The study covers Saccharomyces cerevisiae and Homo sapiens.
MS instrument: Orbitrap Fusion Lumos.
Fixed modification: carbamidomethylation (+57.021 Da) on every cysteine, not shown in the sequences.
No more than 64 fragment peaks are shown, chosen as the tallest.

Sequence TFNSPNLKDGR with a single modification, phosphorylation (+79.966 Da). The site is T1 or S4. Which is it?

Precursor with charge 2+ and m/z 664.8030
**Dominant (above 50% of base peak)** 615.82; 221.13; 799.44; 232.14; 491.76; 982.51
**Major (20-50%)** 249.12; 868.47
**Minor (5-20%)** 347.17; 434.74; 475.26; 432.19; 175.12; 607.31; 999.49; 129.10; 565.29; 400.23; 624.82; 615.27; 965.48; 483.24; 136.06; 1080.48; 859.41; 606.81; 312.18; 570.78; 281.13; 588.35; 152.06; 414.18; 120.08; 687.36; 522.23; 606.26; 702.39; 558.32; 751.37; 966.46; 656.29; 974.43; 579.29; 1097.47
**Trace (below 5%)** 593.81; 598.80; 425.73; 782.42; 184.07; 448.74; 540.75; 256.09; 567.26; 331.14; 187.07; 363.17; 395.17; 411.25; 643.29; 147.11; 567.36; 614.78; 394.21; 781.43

So it is S4: TFNS(ph)PNLKDGR. The observation of b2 at 249.12, y9^2 at 540.75 and y9 at 1080.48 is consistent with S4 and inconsistent with T1.

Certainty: almost certain
Peak assignments: 175.12 (y1) | 232.14 (y2) | 347.17 (y3) | 475.26 (y4) | 588.35 (y5) | 702.39 (y6) | 799.44 (y7) | 400.23 (y7^2) | 1080.48 (y9) | 540.75 (y9^2) | 249.12 (b2) | 363.17 (b3) | 1097.47 (b9) | 781.43 (y7-H2O) | 782.42 (y7-NH3) | 868.47 (y8-H3PO4) | 434.74 (y8-H3PO4^2) | 982.51 (y9-H3PO4) | 491.76 (y9-H3PO4^2) | 565.29 (y10-H3PO4^2) | 432.19 (b4-H3PO4) | 643.29 (b6-H3PO4) | 999.49 (b9-H3PO4) | 221.13 (a2) | 615.82 (parent-H3PO4^2) | 656.29 (parent-NH3^2) | 120.08 (Imm-F)